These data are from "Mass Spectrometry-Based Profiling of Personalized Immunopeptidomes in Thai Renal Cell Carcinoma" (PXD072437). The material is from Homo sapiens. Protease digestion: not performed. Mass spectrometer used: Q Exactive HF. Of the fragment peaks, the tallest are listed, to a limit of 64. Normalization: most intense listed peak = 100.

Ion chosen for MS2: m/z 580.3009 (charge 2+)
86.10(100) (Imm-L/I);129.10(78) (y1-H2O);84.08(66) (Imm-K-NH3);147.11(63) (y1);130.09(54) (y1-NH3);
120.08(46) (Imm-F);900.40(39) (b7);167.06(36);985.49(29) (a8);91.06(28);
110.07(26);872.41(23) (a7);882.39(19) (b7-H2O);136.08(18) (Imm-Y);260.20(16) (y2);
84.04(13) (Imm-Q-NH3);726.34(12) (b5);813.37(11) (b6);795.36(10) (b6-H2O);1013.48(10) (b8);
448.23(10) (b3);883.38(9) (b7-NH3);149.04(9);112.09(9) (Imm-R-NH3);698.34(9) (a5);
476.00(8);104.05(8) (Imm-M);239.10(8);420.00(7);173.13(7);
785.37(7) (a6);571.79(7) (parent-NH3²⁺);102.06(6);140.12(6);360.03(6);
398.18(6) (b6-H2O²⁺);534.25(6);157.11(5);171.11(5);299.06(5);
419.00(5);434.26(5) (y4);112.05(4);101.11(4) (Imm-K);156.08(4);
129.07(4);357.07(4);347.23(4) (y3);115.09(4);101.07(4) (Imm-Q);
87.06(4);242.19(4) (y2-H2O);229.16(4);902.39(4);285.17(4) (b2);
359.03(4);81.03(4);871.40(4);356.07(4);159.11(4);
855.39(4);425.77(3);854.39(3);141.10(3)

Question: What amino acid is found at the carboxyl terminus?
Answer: K, lysine.

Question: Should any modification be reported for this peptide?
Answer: Modifications to report: none.

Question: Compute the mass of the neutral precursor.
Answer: By the relation M = (m/z − 1.00728) × 2, M is 1158.587 Da.

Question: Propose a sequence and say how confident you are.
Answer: RQYMFSSLK
P(correct): 0.99

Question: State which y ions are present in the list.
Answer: y1, y2, y3 and y4.

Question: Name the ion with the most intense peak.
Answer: That's Imm-L/I at m/z 86.10, in other words the immonium ion of leucine or isoleucine.